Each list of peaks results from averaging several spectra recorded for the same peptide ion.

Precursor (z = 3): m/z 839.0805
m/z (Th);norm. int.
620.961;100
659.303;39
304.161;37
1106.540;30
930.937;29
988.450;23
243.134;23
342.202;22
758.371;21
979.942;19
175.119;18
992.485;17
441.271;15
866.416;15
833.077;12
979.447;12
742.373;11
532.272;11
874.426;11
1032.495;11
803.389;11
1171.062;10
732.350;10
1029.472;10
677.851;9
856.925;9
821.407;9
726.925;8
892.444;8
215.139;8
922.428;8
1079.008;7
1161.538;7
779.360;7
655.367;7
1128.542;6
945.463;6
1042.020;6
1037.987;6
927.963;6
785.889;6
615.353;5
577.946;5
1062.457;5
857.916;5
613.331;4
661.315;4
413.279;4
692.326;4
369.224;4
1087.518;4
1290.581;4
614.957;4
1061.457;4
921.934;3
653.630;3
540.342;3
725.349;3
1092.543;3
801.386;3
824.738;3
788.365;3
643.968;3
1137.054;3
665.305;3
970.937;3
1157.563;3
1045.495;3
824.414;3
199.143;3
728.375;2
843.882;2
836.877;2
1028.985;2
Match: LEVVVN[Deamidated]ERREEESAAAAEVEER [firm]
Mods: deamidation on N6
Formula: C103H171N31O42
Theoretical neutral mass: 2514.2198 Da
Matched intensity: 71%
Bond coverage: 20 of 21
From protein: DNA-binding protein H-NS (hns, P0ACF8)
Position in protein: 33-54
Taxon: Escherichia coli
Residues the ladder does not order: R9-E10
What each peak is: y1 at 175.119, internal VV at 199.143, a2 at 215.139, b2 at 243.134, y2 at 304.161, b3 at 342.202, a4 at 413.279, b4 at 441.271, y4 at 532.272, b5 at 540.342, b10^2 at 613.331, b6 at 655.367, y5 at 661.315, b11^2 at 677.851, y19^3 at 725.349, y6 at 732.350, b12^2 at 742.373, y20^3 at 758.371, y14-H2O^2 at 779.360, b13^2 at 785.889, y14^2 at 788.365, y21^3 at 801.386, y7 at 803.389, b14^2 at 821.407, parent-H2O^3 at 833.077, b15^2 at 856.925, y15^2 at 866.416, y8 at 874.426, b16^2 at 892.444, y16-H2O^2 at 921.934, y16-NH3^2 at 922.428, b17^2 at 927.963, y16^2 at 930.937, y9 at 945.463, y17-H2O^2 at 979.447, y17-NH3^2 at 979.942, y17^2 at 988.450, b18^2 at 992.485, y18-H2O^2 at 1028.985, y18-NH3^2 at 1029.472, y10 at 1032.495, y18^2 at 1037.987, b19^2 at 1042.020, y19-NH3^2 at 1079.008, y19^2 at 1087.518, b20^2 at 1106.540, y20-NH3^2 at 1128.542, y20^2 at 1137.054, y11 at 1161.538, b21^2 at 1171.062, y12 at 1290.581

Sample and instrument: Species of origin: Escherichia coli. Frag. method: HCD.